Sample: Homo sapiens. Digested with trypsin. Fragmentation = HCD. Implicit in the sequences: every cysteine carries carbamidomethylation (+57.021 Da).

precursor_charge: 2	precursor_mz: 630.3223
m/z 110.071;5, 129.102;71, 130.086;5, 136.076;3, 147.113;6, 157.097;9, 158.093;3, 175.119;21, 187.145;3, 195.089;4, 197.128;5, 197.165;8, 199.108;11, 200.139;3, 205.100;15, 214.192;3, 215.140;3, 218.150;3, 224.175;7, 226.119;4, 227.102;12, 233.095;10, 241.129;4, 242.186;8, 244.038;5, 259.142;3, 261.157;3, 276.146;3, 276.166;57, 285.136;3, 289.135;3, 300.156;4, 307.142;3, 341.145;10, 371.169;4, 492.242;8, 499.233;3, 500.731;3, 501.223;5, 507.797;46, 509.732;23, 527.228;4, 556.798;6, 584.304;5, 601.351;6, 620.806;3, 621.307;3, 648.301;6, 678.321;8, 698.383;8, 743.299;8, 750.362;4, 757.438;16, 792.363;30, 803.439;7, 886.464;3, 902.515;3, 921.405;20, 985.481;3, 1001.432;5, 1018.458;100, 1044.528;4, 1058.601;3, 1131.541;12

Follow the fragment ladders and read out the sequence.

The 2+ precursor ion, m/z 630.3223, has neutral mass 1258.630 Da.

y ladder, starting at 19.018 for water plus a proton, read from the C-terminus:
y1 175.119: +156.101 = R
y2 276.166: +101.047 = T
y4 492.242: +216.076 = possibly D + T, or E + S (order not shown)
y5 678.321: +186.079 = W
y6 792.363: +114.042 = N
y7 921.405: +129.042 = E
y8 1018.458: +97.053 = P
y9 1131.541: +113.083 = L/I
Delta mass, final y ion to intact peptide (MH+): 128.10 = K

Partial sequence: KLPENW(216.076 Da)TR. Any L could be I.

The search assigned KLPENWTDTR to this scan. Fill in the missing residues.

216.076 Da is TD, whose residues add up to 216.075.
Calculated mass 1258.631 Da; observed 1258.630 Da.

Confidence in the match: very strong
Assigned peaks:
158.093: y1-NH3
175.119: y1
199.108: internal-PE-CO
214.192: a2
224.175: b2-H2O
227.102: internal-PE
242.186: b2
259.142: y2-NH3
276.166: y2
341.145: internal-PEN
492.242: y4
500.731: y8-H2O(2+)
501.223: y8-NH3(2+)
509.732: y8(2+)
527.228: internal-PENW
678.321: y5
743.299: internal-PENWTD
792.363: y6
921.405: y7
1001.432: y8-NH3
1018.458: y8
1131.541: y9